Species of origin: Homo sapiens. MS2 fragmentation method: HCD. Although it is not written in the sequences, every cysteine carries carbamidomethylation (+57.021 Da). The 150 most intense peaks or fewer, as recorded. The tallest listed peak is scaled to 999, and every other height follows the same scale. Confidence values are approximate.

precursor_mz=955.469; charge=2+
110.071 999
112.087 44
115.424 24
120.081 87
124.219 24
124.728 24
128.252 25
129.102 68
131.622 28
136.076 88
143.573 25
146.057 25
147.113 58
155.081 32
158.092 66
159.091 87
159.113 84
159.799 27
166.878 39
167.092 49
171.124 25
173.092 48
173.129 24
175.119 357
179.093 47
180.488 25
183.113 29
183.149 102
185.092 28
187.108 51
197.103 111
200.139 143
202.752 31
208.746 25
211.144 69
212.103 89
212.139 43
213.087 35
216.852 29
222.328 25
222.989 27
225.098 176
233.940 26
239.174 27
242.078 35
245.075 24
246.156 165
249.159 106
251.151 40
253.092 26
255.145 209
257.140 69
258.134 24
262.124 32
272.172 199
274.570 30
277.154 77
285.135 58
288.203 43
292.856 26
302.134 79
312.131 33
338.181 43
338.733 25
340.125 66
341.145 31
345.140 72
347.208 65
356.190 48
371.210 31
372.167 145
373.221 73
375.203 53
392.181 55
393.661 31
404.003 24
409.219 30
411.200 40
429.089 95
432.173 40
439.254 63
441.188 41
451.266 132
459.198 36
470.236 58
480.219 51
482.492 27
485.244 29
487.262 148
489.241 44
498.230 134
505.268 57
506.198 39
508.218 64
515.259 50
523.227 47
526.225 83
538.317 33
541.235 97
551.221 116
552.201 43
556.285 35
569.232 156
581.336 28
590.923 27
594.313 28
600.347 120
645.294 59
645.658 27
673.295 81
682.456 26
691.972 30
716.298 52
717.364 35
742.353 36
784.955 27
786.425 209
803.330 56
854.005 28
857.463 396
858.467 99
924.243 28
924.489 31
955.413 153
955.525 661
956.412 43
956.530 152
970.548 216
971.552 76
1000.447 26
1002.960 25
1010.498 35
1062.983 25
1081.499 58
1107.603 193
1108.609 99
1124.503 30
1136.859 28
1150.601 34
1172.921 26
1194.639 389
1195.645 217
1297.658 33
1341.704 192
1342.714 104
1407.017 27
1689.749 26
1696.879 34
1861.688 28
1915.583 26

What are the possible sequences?
- [Carbamyl]-SVDSHFSHLAWINTPR: 0.99

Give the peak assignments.
110.071 → H immonium
857.463 → y7
1194.639 → y10
175.119 → y1
1195.645 → y10 isotope
970.548 → y8
255.145 → y2-NH3
786.425 → y6
272.172 → y2
1107.603 → y9
1341.704 → y11
225.098 → SH internal
569.232 → b5
487.262 → y4
372.167 → SHF internal
600.347 → y5
551.221 → b5-H2O
197.103 → SH-CO internal
1342.714 → y11 isotope
858.467 → y7 isotope
1108.609 → y9 isotope
541.235 → a5
212.103 → b2-H2O
159.091 → W immonium
120.081 → F immonium
302.134 → VDS internal
971.552 → y8 isotope
373.221 → y3
345.140 → b3
257.140 → HF-CO internal
158.092 → y1-NH3
340.125 → DSH internal
470.236 → y4-NH3
285.135 → HF internal
803.330 → b7
716.298 → b6
515.259 → WINT internal
356.190 → y3-NH3
112.087 → R-NH3 immonium
338.181 → SHL internal
251.151 → HL internal
432.173 → b4
459.198 → SHFS internal
371.210 → LAW internal
409.219 → SHLA internal
1124.503 → b10

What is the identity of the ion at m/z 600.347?
For m/z 600.347, the assignment is y5: the last 5 residues (INTPR), charge 1+.

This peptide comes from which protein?
Thioredoxin-dependent peroxide reductase, mitochondrial (PRDX3, P30048), residues 133 to 148.